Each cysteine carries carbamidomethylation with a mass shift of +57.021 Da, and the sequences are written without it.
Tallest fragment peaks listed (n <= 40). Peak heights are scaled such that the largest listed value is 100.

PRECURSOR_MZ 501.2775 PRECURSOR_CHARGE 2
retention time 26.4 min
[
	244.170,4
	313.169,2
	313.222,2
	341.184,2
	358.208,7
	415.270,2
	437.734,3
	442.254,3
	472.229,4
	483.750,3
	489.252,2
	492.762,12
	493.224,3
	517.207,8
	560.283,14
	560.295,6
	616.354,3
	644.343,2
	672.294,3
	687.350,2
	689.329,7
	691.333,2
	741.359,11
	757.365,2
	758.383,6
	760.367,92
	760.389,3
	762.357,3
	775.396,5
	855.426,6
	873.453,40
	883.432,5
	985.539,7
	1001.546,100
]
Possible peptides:
- KIAEAMNPK [firm]
Formula: C43H76N12O13S
Theoretical neutral mass: 1000.5376 Da
Mass error: +2.9 ppm
Explained intensity: 84%
Residues the ladder does not order: none
Fragment assignments:
- 244.170: y2
- 358.208: y3
- 489.252: y4
- 560.283: y5
- 689.329: y6
- 760.367: y7
- 873.453: y8
- 313.222: b3
- 644.343: b6
- 758.383: b7
- 855.426: b8
- 341.184: y3-NH3
- 472.229: y4-NH3
- 672.294: y6-NH3
- 741.359: b7-NH3
- 492.762: precursor-NH3^2+
- 1001.546: precursor

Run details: The proteins underwent trypsin digestion. The instrument in this experiment was timsTOF HT.